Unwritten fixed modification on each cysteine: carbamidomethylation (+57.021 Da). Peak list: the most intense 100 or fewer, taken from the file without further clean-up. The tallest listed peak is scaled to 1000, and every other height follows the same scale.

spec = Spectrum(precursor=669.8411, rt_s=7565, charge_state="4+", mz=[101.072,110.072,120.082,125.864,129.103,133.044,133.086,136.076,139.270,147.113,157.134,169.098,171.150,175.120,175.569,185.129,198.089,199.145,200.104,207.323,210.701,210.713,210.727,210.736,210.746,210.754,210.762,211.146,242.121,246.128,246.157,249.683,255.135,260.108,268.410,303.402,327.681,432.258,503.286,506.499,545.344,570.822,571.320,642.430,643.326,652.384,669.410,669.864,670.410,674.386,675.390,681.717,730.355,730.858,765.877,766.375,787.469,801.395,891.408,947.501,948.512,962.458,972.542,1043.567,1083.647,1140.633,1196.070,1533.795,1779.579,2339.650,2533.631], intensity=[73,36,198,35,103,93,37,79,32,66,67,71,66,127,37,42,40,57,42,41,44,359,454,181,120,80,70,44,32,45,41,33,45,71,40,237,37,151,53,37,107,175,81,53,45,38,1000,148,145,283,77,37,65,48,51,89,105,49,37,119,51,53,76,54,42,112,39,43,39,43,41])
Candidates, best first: {"MQLSEHVHPSLEAAAQCIELSVAR": "99%"}
Molecular formula: C113H186N34O37S2
Explained intensity: 25%
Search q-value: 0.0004
From protein: Complex I assembly factor Egm, mitochondrial (Egm, Q5U117)
Species: Drosophila melanogaster
Stretches of unproven order: M1-Q2, L3-H8, P9-A13, S21-V22
Fragment matches: 101.07 is Imm-Q, 110.07 is Imm-H, 133.04 is Imm-C(cam), 175.12 is y1+, 246.16 is y2+, 260.11 is b2+, 432.26 is y4+, 545.34 is y5+, 674.39 is y6+, 675.39 is y6+ isotope, 730.36 is b13++, 730.86 is b13++ isotope, 765.88 is b14++, 766.38 is b14++ isotope, 787.47 is y7+, 801.40 is b15++, 947.50 is y8+, 948.51 is y8+ isotope, 962.46 is b8+

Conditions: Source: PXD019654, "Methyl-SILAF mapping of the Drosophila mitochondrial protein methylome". Derived from Drosophila melanogaster. The enzyme used for digestion was trypsin. The fragments were produced by HCD.